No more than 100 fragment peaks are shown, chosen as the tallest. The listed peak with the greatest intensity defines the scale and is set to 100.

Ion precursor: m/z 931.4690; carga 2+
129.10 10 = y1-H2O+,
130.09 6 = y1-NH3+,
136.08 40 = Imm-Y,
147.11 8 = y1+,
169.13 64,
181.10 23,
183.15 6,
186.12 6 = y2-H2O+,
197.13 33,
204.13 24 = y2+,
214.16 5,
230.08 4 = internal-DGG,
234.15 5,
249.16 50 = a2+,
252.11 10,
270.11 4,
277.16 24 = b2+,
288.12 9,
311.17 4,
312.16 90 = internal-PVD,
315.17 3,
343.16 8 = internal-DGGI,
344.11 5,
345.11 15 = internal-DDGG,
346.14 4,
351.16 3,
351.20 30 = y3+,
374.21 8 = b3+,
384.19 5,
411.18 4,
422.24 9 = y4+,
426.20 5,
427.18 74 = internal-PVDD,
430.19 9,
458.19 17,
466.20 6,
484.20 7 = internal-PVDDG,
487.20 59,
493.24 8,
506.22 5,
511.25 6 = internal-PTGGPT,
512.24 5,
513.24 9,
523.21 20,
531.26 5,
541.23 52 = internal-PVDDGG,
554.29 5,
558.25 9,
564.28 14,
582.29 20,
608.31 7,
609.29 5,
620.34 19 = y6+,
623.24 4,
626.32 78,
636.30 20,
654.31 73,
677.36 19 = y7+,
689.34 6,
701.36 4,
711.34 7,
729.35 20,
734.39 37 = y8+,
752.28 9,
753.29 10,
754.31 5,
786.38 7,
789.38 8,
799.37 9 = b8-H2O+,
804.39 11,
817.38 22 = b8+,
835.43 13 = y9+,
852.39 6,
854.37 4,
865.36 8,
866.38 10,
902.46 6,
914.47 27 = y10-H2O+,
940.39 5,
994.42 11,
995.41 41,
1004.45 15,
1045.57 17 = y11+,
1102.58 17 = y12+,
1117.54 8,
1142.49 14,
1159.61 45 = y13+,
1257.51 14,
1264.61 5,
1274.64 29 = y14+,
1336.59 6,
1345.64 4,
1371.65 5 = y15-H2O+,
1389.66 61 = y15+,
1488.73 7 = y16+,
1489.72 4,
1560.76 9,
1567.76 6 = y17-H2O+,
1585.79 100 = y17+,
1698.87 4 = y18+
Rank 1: YLPVDDGGIPTGGPTAFGK, 99%
Molecular formula: C85H128N20O27
Theoretical neutral mass: 1860.9258 Da
Precursor mass error: -1.3 ppm
Matched intensity: 52%
Cleavages seen: 16 of 18
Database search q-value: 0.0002
Organism: Verticillium dahliae
Measured neutral mass: 1860.923 Da
Order not shown by the fragments: I9-P10, P14-T15

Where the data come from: The sample derives from Verticillium dahliae JR2. Sample details: strain: JR2; material: mycelium; medium: simulated xylem medium; time: 2 days; extract: GFP pull-down eluate. The digestion used trypsin. The instrument used was Q Exactive HF. Processing: isotope clusters collapsed and converted to charge 1; other peaks left as measured.